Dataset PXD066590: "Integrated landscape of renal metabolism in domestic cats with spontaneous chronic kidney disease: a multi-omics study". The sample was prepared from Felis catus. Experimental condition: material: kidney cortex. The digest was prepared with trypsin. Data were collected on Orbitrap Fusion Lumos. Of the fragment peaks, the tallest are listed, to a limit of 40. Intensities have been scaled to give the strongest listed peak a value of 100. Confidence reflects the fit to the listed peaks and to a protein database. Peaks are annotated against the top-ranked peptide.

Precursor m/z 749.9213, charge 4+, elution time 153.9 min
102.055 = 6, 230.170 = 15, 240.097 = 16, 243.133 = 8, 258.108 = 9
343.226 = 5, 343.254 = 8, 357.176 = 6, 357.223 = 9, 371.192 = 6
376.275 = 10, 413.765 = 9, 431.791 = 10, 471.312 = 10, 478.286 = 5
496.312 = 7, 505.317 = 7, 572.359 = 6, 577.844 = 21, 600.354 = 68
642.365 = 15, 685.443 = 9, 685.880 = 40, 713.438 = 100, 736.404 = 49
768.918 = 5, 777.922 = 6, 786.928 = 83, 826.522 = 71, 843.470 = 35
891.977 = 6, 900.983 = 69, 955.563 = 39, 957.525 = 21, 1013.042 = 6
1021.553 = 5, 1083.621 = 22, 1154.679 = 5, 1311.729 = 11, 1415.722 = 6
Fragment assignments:
m/z 376.275: y1 +K[TMT6plex]
m/z 505.317: y2 +E
m/z 431.791: y3^2+ +K[TMT6plex]
m/z 496.312: y4^2+ +E
m/z 1154.679: y5 +Y
m/z 577.844: y5^2+
m/z 642.365: y6^2+ +E
m/z 685.880: y7^2+ +S
m/z 736.404: y8^2+ +T
m/z 786.928: y9^2+ +T
m/z 843.470: y10^2+ +I
m/z 900.983: y11^2+ +D
m/z 957.525: y12^2+ +L
m/z 1021.553: y13^2+ +Q
m/z 343.254: b1 +[TMT6plex]-I
m/z 471.312: b2 +Q
m/z 600.354: b3 +E
m/z 713.438: b4 +I
m/z 826.522: b5 +I
m/z 955.563: b6 +E
m/z 1083.621: b7 +Q
m/z 1311.729: b9 +LD
m/z 777.922: y9-18^2+
m/z 891.977: y11-18^2+
m/z 1013.042: y13-17^2+
m/z 572.359: a3
m/z 685.443: a4
m/z 240.097: internal QE-18
m/z 243.133: internal EI
m/z 258.108: internal QE
m/z 357.176: internal QLD
m/z 371.192: internal QEI
m/z 102.055: imm. E
m/z 230.170: whole tag
Call: [TMT6plex]-IQEIIEQLDITTSEYEK[TMT6plex]EK[TMT6plex]
ID confidence: very strong, 99%
Also possible: none
Molecular formula: C125[13C]12H225N26[15N]3O44
Calculated mass: 2995.6574 Da
Explained intensity: 95%
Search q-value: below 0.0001
Source protein: 60 kDa heat shock protein, mitochondrial (A0ABI7YC12)
Protein positions: 361-379
Species: Felis catus
Residues the ladder does not order: none